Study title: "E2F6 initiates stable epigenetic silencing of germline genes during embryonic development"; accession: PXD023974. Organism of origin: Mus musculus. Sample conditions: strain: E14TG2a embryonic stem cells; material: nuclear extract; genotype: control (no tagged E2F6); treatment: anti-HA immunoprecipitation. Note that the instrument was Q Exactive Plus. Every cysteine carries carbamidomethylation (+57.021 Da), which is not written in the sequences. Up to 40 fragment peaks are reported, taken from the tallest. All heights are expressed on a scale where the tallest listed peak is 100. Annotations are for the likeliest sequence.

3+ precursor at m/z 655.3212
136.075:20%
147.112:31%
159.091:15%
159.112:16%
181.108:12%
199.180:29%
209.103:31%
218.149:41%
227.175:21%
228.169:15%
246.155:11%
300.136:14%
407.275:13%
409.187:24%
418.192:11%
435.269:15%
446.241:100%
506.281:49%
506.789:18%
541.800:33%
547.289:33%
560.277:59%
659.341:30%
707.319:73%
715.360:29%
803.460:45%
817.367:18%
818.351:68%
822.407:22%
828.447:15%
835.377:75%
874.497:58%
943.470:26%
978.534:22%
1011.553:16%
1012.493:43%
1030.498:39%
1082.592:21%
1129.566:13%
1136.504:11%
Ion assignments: 147.11 is y(1) | 218.15 is y(2) | 446.24 is y(4) | 547.29 is y(5) | 707.32 is y(6) | 835.38 is y(7) | 418.19 is y(7)(2+) | 1136.50 is y(10) | 228.17 is b(2) | 715.36 is b(6) | 828.45 is b(7) | 943.47 is b(8) | 1030.50 is b(9) | 1129.57 is b(10) | 817.37 is y(7)-H2O | 409.19 is y(7)-H2O(2+) | 1012.49 is b(9)-H2O | 300.14 is int. PMA
Peptide matches: {"VKTEQELDSVQCTPMAK": "99%"}
Modifications: only the fixed ones
Chemical formula: C81H138N22O30S2
Explained intensity: 50%
Backbone bonds with an ion: 11 of 16
Protein match: Nucleus accumbens-associated protein 1 (Nacc1, Q7TSZ8)
Protein positions: 166-182
Taxon: Mus musculus
Neutral mass: 1962.942 Da